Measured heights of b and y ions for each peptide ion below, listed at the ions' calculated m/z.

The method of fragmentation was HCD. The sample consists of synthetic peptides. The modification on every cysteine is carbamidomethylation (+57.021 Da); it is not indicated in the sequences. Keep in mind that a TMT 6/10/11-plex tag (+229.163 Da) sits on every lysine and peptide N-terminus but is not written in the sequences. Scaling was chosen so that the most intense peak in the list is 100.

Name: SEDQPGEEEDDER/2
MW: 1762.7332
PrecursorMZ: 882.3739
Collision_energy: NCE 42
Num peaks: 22
175.119 40 y1
304.162 100 y2
317.202 14 b1
419.188 23 y3
446.245 13 b2
534.215 7 y4
561.272 83 b3
663.258 6 y5
689.330 28 b4
786.383 2 b5
792.301 6 y6
843.405 4 b6
921.343 2 y7
972.447 6 b7
978.365 5 y8
1075.417 15 y9
1101.490 2 b8
1203.476 6 y10
1318.503 2 y11
1345.559 2 b10
1460.586 2 b11
1589.629 2 b12

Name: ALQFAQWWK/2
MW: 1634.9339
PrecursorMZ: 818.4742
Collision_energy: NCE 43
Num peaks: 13
301.207 100 b1
376.276 58 y1
414.291 59 b2
542.350 67 b3
562.355 37 y2
689.418 28 b4
748.434 14 y3
760.456 21 b5
876.493 5 y4
888.514 19 b6
947.530 4 y5
1074.593 3 b7
1094.599 2 y6

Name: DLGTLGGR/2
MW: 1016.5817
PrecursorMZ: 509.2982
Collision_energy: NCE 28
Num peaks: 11
175.119 49 y1
289.162 12 y3
345.197 100 b1
458.281 30 b2
515.303 27 b3
560.315 23 y6
616.350 57 b4
673.399 94 y7
729.434 51 b5
786.456 30 b6
843.477 37 b7

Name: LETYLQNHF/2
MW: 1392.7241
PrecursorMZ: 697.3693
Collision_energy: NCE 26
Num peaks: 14
303.145 42 y2
343.254 5 b1
417.188 20 y3
472.297 8 b2
545.247 6 y4
573.345 7 b3
614.830 87 b8²⁺
658.331 7 y5
736.408 33 b4
849.492 43 b5
922.442 5 y7
977.551 64 b6
1051.484 5 y8
1091.593 100 b7

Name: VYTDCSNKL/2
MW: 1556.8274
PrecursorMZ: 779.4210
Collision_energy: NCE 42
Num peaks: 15
329.239 100 b1
489.360 28 y2
492.302 39 b2
593.350 17 b3
603.403 16 y3
690.435 17 y4
708.377 62 b4
713.874 4 b8²⁺
850.465 33 y5
868.407 13 b5
955.439 6 b6
965.492 11 y6
1066.540 13 y7
1069.482 9 b7
1229.603 19 y8

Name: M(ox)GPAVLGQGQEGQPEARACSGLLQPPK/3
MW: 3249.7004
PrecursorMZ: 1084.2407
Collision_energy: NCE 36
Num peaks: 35
285.694 2 y3²⁺
376.276 42 y1
377.206 8 b1
434.227 5 b2
473.328 19 y2
570.381 100 y3
602.317 4 b4
698.440 6 y4
701.385 8 b5
728.419 1 y11²⁺
763.937 12 y12²⁺
811.524 3 y5
814.469 7 b6
871.491 3 b7
876.985 7 y14²⁺
969.525 10 y16²⁺
981.629 2 y7
999.549 4 b8
1068.661 2 y8
1126.586 4 y19²⁺
1164.057 1 b21²⁺
1190.616 2 y20²⁺
1219.126 8 y21²⁺
1275.668 5 y22²⁺
1277.141 3 b23²⁺
1299.729 2 y10
1313.672 2 b11
1325.203 2 y23²⁺
1341.171 4 b24²⁺
1360.721 2 y24²⁺
1409.248 3 y25²⁺
1437.758 4 y26²⁺
1438.223 5 b26²⁺
1526.867 1 y12
1752.963 2 y14

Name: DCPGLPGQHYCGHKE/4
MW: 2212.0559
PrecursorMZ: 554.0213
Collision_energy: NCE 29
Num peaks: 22
148.060 2 y1
321.692 1 y3²⁺
345.197 3 b1
387.189 1 y7³⁺
430.218 1 y5²⁺
448.882 2 y9³⁺
481.233 98 y10³⁺
505.228 28 b2
505.318 6 y2
511.750 6 y6²⁺
518.928 2 y11³⁺
580.279 14 y7²⁺
642.377 1 y3
644.309 3 y8²⁺
659.302 59 b4
672.819 14 y9²⁺
699.399 3 y4
721.346 100 y10²⁺
772.386 25 b5
777.888 2 y11²⁺
859.429 4 y5
1022.493 3 y6

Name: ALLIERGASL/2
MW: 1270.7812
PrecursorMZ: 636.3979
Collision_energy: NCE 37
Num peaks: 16
132.102 14 y1
219.134 53 y2
290.171 3 y3
301.207 93 b1
414.291 77 b2
463.305 49 b6²⁺
491.816 11 b7²⁺
503.294 42 y5
527.375 100 b3
570.851 31 b9²⁺
632.336 16 y6
640.460 80 b4
745.420 29 y7
769.502 42 b5
858.504 35 y8
971.588 33 y9

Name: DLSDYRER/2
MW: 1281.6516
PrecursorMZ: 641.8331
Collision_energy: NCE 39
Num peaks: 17
175.119 51 y1
304.162 10 y2
312.167 9 y4²⁺
345.197 39 b1
458.281 10 b2
460.263 1 y3
469.738 22 y7²⁺
490.256 11 b6²⁺
545.313 7 b3
554.777 17 b7²⁺
623.326 34 y4
660.340 100 b4
823.404 5 b5
825.385 4 y6
938.469 9 y7
979.505 2 b6
1108.547 11 b7

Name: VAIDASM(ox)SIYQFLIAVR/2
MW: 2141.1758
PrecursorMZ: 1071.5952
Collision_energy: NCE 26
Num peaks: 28
175.119 27 y1
274.187 6 y2
329.239 60 b1
345.224 21 y3
400.276 50 b2
458.309 15 y4
513.360 46 b3
571.393 8 y5
628.387 100 b4
699.424 27 b5
718.461 8 y6
846.520 8 y7
933.491 12 b7
1009.583 21 y8
1020.523 8 b8
1122.667 10 y9
1133.607 12 b9
1209.699 21 y10
1296.671 8 b10
1356.734 6 y11
1424.729 10 b11
1443.766 15 y12
1514.804 44 y13
1629.830 21 y14
1684.882 6 b13
1742.915 8 y15
1797.966 8 b14
1813.952 17 y16

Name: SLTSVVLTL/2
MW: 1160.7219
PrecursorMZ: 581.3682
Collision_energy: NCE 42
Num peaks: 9
132.102 11 y1
233.150 26 y2
317.202 9 b1
430.286 16 b2
531.334 22 b3
618.366 100 b4
717.434 99 b5
816.503 54 b6
929.587 4 b7

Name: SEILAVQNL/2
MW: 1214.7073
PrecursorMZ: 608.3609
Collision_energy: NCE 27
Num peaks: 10
132.102 4 y1
246.145 30 y2
374.203 16 y3
446.245 3 b2
473.272 3 y4
559.329 13 b3
672.413 36 b4
743.450 100 b5
842.518 67 b6
970.577 31 b7

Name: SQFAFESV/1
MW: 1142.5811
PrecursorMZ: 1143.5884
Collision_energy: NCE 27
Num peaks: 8
317.202 10 b1
445.261 34 b2
592.329 47 b3
663.366 76 b4
810.435 64 b5
827.393 2 y7
939.477 100 b6
1026.509 40 b7

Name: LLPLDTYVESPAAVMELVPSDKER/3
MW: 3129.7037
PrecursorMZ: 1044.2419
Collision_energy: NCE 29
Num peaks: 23
331.213 27 y3²⁺
343.254 36 b1
456.338 64 b2
480.769 27 y6²⁺
661.419 9 y3
716.887 9 y10²⁺
781.502 27 b5
882.550 18 b6
885.985 27 y14²⁺
929.501 18 y15²⁺
960.531 100 y6
1059.600 27 y7
1144.682 27 b8
1172.684 18 y8
1175.612 27 y19²⁺
1273.724 27 b9
1301.726 18 y9
1338.194 55 y22²⁺
1360.756 36 b10
1394.736 9 y23²⁺
1432.767 27 y10
1531.835 18 y11
1770.962 18 y14